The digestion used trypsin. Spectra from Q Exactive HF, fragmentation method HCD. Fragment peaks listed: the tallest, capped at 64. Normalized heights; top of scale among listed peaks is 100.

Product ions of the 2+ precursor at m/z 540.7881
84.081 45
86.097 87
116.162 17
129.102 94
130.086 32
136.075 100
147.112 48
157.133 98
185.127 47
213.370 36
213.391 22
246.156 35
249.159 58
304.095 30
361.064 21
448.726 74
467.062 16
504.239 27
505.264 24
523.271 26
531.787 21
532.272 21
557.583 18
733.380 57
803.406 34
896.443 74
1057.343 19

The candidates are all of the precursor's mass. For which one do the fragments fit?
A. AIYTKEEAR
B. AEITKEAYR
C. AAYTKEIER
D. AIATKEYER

A
Series b and y, matched ions: 7 for A, 1 for B, 1 for C and 4 for D.

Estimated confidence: confident, 98%
Ion assignments: [(84.08, "K-17 immonium"), (86.10, "L/I immonium"), (136.08, "Y immonium"), (157.13, "a2"), (185.13, "b2"), (246.16, "y2"), (448.73, "y7^2"), (504.24, "y4"), (505.26, "y8^2"), (532.27, "parent-17^2"), (733.38, "y6"), (896.44, "y7")]